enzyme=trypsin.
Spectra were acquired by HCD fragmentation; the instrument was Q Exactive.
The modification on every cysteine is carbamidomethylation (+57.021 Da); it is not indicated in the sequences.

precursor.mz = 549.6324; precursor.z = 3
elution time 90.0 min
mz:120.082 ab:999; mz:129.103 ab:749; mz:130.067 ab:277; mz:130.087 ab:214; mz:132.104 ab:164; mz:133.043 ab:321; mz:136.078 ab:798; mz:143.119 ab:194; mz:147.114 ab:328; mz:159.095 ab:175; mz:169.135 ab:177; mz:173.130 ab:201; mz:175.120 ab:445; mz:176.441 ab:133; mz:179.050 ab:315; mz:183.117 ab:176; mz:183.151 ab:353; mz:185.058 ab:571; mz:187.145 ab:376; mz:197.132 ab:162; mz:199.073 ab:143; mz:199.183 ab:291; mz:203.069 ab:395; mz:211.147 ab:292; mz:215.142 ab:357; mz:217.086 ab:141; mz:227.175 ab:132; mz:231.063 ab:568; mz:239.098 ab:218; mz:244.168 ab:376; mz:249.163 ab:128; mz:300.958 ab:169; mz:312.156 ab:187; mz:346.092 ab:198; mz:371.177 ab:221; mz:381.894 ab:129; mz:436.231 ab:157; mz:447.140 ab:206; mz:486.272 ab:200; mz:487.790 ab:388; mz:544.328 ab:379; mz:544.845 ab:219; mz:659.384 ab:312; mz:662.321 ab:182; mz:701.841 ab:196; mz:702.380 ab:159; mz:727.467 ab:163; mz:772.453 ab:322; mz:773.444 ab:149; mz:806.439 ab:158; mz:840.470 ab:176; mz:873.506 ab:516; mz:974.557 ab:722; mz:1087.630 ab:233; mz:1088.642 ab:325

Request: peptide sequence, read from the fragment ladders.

Precursor (3+) at m/z 549.6324: neutral mass 1645.875 Da.

y ladder, starting at 19.018 for water plus a proton, read from the C-terminus:
y1 175.120: +156.102 = R
y(n) 659.384: +484.264 = a gap of unknown composition
y(n) 772.453: +113.069 = L/I
y(n) 873.506: +101.053 = T
y(n) 974.557: +101.051 = T
y(n) 1087.630: +113.073 = L/I
Last y ion to MH+: 559.25 = a gap of unknown composition

Reading from the N-terminal end, the b series starts at a proton (1.007):
b2 231.063: +230.056 = maybe D + D
b3 346.092: +115.029 = D
b4 447.140: +101.048 = T

b 447.140 plus y 1087.630 differs from the neutral mass plus two protons by 113.12 = L/I

These steps get as far as [gap 230.056]DTLLTTL[gap 484.264]R, leaving the gaps open. L is written for L/I.

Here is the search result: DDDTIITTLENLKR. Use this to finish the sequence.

DD weighs 230.054, for the gap of 230.056.
ENLK weighs 484.265, for the gap of 484.264.
The peptide's calculated mass is 1645.852 Da.

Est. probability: 0.99
Peak assignments: y1 175.120, a2 203.069, b2 231.063, b3 346.092, b4 447.140, y8++ 487.790, y9++ 544.328, y5 659.384, y6 772.453, y7 873.506, y8 974.557, y9 1087.630